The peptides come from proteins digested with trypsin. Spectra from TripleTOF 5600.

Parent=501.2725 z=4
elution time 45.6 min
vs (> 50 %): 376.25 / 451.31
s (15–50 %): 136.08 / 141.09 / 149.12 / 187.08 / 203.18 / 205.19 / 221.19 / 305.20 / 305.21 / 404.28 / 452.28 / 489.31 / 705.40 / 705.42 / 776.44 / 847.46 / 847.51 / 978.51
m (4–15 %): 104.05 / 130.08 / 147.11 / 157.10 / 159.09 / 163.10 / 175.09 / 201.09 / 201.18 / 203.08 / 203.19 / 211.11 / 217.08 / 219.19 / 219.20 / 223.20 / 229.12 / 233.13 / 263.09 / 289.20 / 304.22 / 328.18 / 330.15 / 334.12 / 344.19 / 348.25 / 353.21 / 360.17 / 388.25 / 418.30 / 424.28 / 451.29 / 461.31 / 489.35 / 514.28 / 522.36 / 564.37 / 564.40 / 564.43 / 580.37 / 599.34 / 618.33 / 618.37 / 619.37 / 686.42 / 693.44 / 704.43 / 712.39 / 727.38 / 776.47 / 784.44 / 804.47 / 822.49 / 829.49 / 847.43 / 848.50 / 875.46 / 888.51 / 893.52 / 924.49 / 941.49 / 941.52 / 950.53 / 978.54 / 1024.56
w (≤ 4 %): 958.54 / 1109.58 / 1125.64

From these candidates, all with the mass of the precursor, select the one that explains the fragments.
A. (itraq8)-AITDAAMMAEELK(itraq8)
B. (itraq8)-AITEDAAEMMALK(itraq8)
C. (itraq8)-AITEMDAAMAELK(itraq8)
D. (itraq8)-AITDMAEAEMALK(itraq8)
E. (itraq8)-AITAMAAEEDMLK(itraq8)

Answer: A
The number of matched b and y ions is 10 for A, 3 for B, 4 for C, 4 for D and 3 for E.

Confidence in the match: very strong
Ions assigned: 104.05 imm M | 334.12 int(AMM) | 348.25 a1 | 376.25 b1 | 451.31 y1 | 564.40 y2 | 693.44 y3 | 705.40 b4 | 776.44 b5 | 804.47 y4-H2O | 822.49 y4 | 847.46 b6 | 893.52 y5 | 978.51 b7 | 1024.56 y6